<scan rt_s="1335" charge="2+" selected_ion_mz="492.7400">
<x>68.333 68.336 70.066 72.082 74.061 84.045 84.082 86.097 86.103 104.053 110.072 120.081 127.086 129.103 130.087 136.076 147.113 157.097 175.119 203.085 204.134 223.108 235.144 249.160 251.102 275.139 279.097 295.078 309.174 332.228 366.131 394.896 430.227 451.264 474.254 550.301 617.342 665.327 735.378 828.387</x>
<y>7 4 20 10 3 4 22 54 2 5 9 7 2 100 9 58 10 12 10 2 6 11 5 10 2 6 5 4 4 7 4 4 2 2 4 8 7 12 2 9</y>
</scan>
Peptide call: [Carbamyl]-LYDSMKGK [90%]
Calculated monoisotopic mass: 983.4746 Da; Precursor mass error: -9.3 ppm; Intensity explained: 69%; Bonds covered: 6 of 7
Ions assigned: K-NH3 immonium (84.082) | L/I immonium (86.097) | M immonium (104.053) | a1 (129.103) | y1-NH3 (130.087) | Y immonium (136.076) | y1 (147.113) | b1 (157.097) | y2 (204.134) | internal YD-CO (251.102) | internal YD (279.097) | y3 (332.228) | internal YDS (366.131) | y5 (550.301) | y6 (665.327) | y7 (828.387)

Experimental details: In terms of species, the sample is from Homo sapiens. Sample conditions: material: lung tissue; clinical group: lung squamous cell carcinoma tumor; method: label-free LC-MS/MS, Q Exactive, basic reversed-phase fractionation; fraction: bRPLC fraction 09. The digest was prepared with trypsin. Peptide fragmentation: HCD.